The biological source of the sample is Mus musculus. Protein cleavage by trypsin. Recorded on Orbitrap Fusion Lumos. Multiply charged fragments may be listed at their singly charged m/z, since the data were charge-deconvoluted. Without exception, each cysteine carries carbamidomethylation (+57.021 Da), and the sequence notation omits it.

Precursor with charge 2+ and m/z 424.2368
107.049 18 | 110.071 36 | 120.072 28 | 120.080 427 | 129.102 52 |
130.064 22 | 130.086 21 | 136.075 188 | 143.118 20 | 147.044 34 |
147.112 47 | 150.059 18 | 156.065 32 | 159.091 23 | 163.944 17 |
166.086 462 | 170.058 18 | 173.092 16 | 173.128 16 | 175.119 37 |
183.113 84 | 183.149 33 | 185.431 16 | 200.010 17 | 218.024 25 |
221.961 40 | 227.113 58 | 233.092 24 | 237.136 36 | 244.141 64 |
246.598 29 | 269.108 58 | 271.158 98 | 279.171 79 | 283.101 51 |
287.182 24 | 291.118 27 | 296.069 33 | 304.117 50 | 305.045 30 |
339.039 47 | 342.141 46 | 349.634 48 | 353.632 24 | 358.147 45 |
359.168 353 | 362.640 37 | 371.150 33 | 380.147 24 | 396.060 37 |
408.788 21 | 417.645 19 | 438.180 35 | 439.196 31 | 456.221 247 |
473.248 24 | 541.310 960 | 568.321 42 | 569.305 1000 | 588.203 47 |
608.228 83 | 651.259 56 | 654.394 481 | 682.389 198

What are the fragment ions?
166.09 [y1], 279.17 [y2], 244.14 [b2], 359.17 [b3], 456.22 [b4], 569.31 [b5], 682.39 [b6], 227.11 [b2-NH3], 342.14 [b3-NH3], 439.20 [b4-NH3], 541.31 [a5], 654.39 [a6], 120.08 [imm. F]

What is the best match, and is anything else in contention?
SRDPIIF (prob. 0.95)

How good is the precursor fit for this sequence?
We calculate m/z 424.2373, so the error is -1.1 ppm.